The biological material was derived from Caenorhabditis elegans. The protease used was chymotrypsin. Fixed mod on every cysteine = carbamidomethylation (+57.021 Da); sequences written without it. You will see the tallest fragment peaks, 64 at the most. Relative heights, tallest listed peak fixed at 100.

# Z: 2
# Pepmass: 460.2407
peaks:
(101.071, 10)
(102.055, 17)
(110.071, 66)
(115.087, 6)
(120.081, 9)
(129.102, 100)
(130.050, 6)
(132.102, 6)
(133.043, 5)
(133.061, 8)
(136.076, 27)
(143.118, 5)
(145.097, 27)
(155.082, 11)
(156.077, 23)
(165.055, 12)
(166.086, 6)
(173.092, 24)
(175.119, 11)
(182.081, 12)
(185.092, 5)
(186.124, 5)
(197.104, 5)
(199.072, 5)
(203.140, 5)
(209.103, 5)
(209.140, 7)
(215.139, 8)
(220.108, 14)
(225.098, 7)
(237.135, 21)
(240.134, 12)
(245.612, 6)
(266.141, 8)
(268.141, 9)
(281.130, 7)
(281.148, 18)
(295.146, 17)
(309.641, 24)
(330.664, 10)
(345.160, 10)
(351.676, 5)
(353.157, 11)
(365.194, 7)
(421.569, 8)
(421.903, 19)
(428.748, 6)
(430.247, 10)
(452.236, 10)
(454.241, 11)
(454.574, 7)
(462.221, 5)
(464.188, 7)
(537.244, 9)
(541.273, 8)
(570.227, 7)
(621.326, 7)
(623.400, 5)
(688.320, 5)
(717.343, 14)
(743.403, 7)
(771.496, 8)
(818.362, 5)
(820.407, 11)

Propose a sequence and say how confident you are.
VHQSHAGAL
ID confidence: confident

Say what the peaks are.
101.071: immonium Q, 110.071: immonium H, 132.102: y_1, 203.140: y_2, 209.140: a_2, 237.135: b_2, 295.146: b_5²⁺, 330.664: b_6²⁺, 353.157: int. HQS, 365.194: b_3, 717.343: b_7, 820.407: y_8

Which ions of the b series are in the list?
b2, b3, b5, b6 and b7.

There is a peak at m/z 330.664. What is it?
That peak, m/z 330.664, is b_6²⁺: the first 6 residues (VHQSHA), charge 2+.